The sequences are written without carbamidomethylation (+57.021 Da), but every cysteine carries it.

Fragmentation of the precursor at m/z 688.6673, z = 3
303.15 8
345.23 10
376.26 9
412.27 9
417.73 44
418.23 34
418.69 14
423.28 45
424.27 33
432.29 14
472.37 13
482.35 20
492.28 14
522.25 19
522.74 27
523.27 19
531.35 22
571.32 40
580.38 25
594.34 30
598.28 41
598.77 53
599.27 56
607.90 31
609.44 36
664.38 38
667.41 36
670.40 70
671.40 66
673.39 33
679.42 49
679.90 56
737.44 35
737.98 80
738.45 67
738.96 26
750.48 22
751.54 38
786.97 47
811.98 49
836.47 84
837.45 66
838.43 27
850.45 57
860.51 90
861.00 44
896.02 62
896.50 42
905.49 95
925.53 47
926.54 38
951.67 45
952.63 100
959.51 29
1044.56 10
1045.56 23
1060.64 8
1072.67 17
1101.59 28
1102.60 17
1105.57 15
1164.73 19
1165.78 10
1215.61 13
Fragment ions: 345.23 b4; 492.28 b5; 580.38 b11(2+); 667.41 y5-H2O; 786.97 y13(2+); 860.51 y14(2+) or b8; 896.02 y15(2+); 905.49 y7; 959.51 b9 or b17(2+); 1060.64 b10; 1105.57 y9
Peptide: SGEAFDRPVTVGYMYMLK
P(correct): 0.99
Elemental formula: C93H142N22O27S2
Monoisotopic mass: 2062.9856 Da
Error: -2.7 ppm
Backbone bonds with an ion: 6 of 17
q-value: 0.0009
Stretches of unproven order: S1-E3, D6-V9, G12-K18

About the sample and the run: The sample material stems from Acidithiobacillus caldus. Sample details: material: planktonic cells. Peptides were generated by digestion with trypsin. MS used: LTQ Orbitrap Elite. Expect fragment mass errors of up to 0.5 m/z.